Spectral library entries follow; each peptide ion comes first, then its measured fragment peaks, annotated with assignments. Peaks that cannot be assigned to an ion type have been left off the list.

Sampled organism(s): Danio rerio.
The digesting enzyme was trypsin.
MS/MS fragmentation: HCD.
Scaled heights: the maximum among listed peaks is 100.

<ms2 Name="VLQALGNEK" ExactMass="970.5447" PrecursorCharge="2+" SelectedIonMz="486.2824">
<mz_array>129.103 130.087 147.113 185.165 213.160 242.151 258.145 276.156 280.657 313.187 341.219 371.199 390.199 447.221 560.305 631.343 741.386 742.375 759.402 872.487</mz_array>
<intensity_array>68 24 59 100 22 13 10 7 6 9 9 32 9 48 36 67 17 56 45 15</intensity_array>
<annotation>"y1-H2O" "y1-NH3" "y1" "a2" "b2" "int ALG" "y2-H2O" "y2" "y5++" "int LQA" "b3" "y7-H2O++" "y3" "y4" "y5" "y6" "y7-H2O" "y7-NH3" "y7" "y8"</annotation>
</ms2>
Conf.: 0.99

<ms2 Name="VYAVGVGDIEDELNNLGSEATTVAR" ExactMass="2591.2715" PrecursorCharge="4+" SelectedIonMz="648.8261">
<mz_array>201.124 217.082 228.135 235.145 245.078 246.157 263.140 329.148 334.178 391.200 446.273 490.268 547.322 589.335 618.360 747.401 761.385 834.437 873.449 891.457 1004.539 1118.578</mz_array>
<intensity_array>23 13 24 41 15 10 40 11 39 14 28 24 41 29 41 33 19 17 23 100 16 12</intensity_array>
<annotation>"int TV" "int SE" "int LN" "a2" "int ED" "y2" "b2" "int GVGD" "b3" "int YAVG" "y4" "b5" "y5" "b6" "y6" "y7" "b8" "y8" "y9-H2O" "y9" "y10" "y11"</annotation>
</ms2>
Conf.: 0.99

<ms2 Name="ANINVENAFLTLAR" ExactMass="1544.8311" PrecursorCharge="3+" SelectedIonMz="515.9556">
<mz_array>158.093 169.061 175.119 186.088 186.125 187.145 197.129 200.140 201.124 214.119 215.139 228.135 229.118 229.131 246.156 278.186 299.172 342.214 343.163 359.241 413.216 460.289 495.259 512.285 555.365 573.374 624.304 641.324 703.422 720.442 738.346 755.373 791.481 809.379 826.406 905.526 1034.573</mz_array>
<intensity_array>9 11 36 30 11 13 7 5 8 7 14 13 4 8 9 6 7 4 7 24 9 100 8 10 7 97 5 10 6 38 7 6 10 8 20 7 9</intensity_array>
<annotation>"a2" "b2-NH3" "y1" "b2" "int NV-CO" "int LT-CO" "int LT-H2O" "int NI-CO" "int VE-CO" "int NV" "int LT" "int NI" "int VE" "y2-NH3" "y2" "y5-H2O++" "b3" "y3-NH3" "int NVE" "y3" "b4" "y4" "b5-NH3" "b5" "y5-H2O" "y5" "b6-NH3" "b6" "y6-NH3" "y6" "b7-NH3" "b7" "y7" "b8-NH3" "b8" "y8" "y9"</annotation>
</ms2>
Conf.: 0.90

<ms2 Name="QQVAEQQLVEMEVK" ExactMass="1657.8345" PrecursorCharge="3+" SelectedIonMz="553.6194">
<mz_array>185.166 201.087 201.124 213.160 229.119 239.115 240.098 246.182 257.125 258.109 261.091 329.147 338.183 339.167 342.203 356.194 357.216 360.160 372.123 375.225 390.133 409.220 410.203 427.230 489.203 506.265 538.263 539.248 556.274 617.297 635.308 666.321 667.310 684.334 734.377 794.378 795.371 812.393 847.462 958.493 975.522</mz_array>
<intensity_array>9 13 10 8 23 14 59 38 31 9 20 8 13 45 8 19 12 15 10 14 20 24 26 29 24 36 29 11 39 13 75 15 7 15 100 12 10 16 42 11 7</intensity_array>
<annotation>"int LV-CO" "int AE" "int VE-CO" "int LV" "int VE" "b2-H2O" "b2-NH3" "y2" "b2" "int EQ" "int EM" "int AEQ" "b3-H2O" "b3-NH3" "int LVE" "b3" "y3-H2O" "int VEM" "int EME-H2O" "y3" "int EME" "b4-H2O" "b4-NH3" "b4" "int VEME" "y4" "b5-H2O" "b5-NH3" "b5" "y5-H2O" "y5" "b6-H2O" "b6-NH3" "b6" "y6" "b7-H2O" "b7-NH3" "b7" "y7" "y8-NH3" "y8"</annotation>
</ms2>
Conf.: 0.99

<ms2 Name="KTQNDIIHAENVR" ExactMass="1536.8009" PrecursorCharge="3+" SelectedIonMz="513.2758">
<mz_array>158.093 175.119 181.109 209.104 212.103 212.139 230.077 230.114 251.151 343.162 354.180 358.135 363.189 388.232 419.731 459.184 471.219 475.759 476.274 507.600 517.274 533.787 570.253 587.280 588.312 590.809 645.832 646.326 654.840 672.367 682.352 683.337 696.354 700.365 705.362 708.343 725.371 785.457 795.436 796.420 813.448 838.456 951.539 1066.569 1180.610</mz_array>
<intensity_array>6 21 3 6 3 4 5 15 3 7 4 5 61 10 9 15 5 5 7 9 26 4 10 22 89 9 9 21 6 4 5 11 5 18 25 5 100 6 3 3 18 47 9 9 18</intensity_array>
<annotation>"y1-NH3" "y1" "int HA-CO" "int HA" "int TQ-H2O" "b2-H2O" "int ND" "int TQ" "int IH" "int NDI" "y6-H2O++" "int QND" "y6++" "y3" "y7++" "int TQND" "int QNDI" "b8++" "y8++" "p-NH3+++" "y4" "y9++" "b5-NH3" "b5" "y5" "y10++" "y11-H2O++" "y11-NH3++" "y11++" "a6" "b12++" "b6-NH3" "y12-H2O++" "b6" "y12++" "y6-NH3" "y6" "a7" "b7-H2O" "b7-NH3" "b7" "y7" "y8" "y9" "y10"</annotation>
</ms2>
Conf.: 0.99